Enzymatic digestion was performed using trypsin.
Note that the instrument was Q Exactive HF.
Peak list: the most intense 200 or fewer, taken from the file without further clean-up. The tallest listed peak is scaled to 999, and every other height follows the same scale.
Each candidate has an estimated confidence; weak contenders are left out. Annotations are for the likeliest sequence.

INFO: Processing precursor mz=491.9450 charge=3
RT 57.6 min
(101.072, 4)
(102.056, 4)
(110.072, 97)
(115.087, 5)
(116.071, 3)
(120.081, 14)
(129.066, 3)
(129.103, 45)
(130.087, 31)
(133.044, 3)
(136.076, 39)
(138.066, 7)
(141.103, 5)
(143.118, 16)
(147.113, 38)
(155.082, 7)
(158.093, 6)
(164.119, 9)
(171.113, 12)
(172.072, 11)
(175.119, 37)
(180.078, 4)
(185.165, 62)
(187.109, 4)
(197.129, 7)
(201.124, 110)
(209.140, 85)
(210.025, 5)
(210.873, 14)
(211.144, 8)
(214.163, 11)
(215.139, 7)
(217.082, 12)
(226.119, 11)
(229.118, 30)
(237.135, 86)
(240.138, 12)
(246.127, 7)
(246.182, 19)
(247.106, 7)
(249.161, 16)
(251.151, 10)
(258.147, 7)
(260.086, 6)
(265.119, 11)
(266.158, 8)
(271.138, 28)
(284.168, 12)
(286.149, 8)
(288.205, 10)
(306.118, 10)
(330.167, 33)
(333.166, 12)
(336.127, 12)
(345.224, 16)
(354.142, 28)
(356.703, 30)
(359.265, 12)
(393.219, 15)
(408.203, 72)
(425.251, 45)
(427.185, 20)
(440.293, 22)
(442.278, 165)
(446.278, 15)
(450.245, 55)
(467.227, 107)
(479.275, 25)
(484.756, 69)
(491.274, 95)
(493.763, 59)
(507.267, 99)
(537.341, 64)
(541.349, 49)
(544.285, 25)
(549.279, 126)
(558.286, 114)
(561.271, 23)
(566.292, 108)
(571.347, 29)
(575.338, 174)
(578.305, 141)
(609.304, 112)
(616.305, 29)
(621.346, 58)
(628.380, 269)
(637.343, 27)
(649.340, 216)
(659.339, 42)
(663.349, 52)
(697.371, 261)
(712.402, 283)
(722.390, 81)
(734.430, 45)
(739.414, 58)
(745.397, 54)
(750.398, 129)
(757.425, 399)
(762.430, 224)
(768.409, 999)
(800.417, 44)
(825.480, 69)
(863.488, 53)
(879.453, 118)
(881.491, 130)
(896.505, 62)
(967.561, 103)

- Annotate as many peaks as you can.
  147.113 is y1 +K, 246.182 is y2 +V, 359.265 is y3 +L, 575.338 is y5 +SE, 712.402 is y6 +H, 356.703 is y6^2, 825.480 is y7 +I, 896.505 is y8 +A, 967.561 is y9 +A, 237.135 is b2 +HV, 408.203 is b4 +NG, 507.267 is b5 +V, 578.305 is b6 +A, 649.340 is b7 +A, 762.430 is b8 +I, 450.245 is b9^2 +H, 493.763 is b10^2 +S, 558.286 is b11^2 +E, 129.103 is y1-H2O, 130.087 is y1-NH3, 333.166 is b3-H2O, 561.271 is b6-NH3, 745.397 is b8-NH3, 881.491 is b9-H2O, 484.756 is b10-H2O^2, 549.279 is b11-H2O^2, 209.140 is a2, 479.275 is a5, 621.346 is a7, 734.430 is a8, 330.167 is int(SEL), 354.142 is int(HSE), 467.227 is int(IHSE), 102.056 is imm. E, 110.072 is imm. H

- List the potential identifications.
  HVNGVAAIHSELVK (secure)

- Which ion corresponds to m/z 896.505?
  m/z 896.505, ion y8, the last 8 residues (AIHSELVK), charge 1+.

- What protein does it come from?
  Alpha-1,4 glucan phosphorylase (BN1205_094750, A0A125YFU7, Toxoplasma gondii), residues 493 to 506.